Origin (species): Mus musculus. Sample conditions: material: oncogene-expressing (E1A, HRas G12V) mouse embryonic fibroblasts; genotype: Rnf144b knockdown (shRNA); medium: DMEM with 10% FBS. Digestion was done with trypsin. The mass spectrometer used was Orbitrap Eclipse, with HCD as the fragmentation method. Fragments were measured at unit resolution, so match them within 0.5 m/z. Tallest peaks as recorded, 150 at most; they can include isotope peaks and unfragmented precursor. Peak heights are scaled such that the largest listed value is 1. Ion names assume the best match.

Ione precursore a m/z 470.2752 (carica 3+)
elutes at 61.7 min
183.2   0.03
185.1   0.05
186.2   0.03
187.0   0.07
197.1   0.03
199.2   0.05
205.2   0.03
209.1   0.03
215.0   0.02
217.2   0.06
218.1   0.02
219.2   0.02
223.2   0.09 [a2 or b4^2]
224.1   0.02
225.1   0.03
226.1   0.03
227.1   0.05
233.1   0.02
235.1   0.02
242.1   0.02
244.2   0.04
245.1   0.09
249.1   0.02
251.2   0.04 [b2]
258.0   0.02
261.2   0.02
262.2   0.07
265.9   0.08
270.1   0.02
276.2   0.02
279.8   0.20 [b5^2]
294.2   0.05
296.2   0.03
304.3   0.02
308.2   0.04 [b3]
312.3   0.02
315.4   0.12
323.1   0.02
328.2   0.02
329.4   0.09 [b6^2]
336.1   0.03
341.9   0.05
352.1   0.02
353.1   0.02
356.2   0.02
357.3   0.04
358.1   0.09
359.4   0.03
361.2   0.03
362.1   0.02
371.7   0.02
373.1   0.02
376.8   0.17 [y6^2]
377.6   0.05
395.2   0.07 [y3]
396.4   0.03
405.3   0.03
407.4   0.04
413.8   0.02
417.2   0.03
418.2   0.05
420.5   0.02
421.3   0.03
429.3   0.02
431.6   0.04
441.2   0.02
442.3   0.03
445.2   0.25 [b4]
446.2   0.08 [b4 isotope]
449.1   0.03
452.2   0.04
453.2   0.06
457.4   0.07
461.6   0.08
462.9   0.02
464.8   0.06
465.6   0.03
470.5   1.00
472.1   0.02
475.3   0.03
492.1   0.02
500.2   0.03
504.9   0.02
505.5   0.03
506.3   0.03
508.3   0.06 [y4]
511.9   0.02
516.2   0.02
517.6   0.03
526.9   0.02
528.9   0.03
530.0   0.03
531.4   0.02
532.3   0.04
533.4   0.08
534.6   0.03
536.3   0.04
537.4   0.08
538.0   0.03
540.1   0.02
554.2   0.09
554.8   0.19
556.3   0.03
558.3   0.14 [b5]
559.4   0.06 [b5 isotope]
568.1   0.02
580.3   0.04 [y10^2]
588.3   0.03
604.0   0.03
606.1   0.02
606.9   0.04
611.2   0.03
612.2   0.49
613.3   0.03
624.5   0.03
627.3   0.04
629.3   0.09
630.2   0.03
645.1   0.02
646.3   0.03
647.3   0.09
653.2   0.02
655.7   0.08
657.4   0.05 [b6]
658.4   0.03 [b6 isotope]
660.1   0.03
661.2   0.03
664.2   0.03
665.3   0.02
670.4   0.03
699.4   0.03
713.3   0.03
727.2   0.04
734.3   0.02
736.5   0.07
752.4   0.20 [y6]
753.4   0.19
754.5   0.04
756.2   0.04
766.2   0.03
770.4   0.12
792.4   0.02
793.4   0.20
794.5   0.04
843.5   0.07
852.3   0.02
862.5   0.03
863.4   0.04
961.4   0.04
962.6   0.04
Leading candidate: HLGHLVPFIFTK [0.99]
Modifications: none
Molecular formula: C70H105N17O14
Calculated mass: 1407.8027 Da
Error: +0.8 ppm
Share of listed intensity explained: 19%
Organism: Mus musculus
Observed mass: 1407.804 Da
Cleavage: one end was not made by the enzyme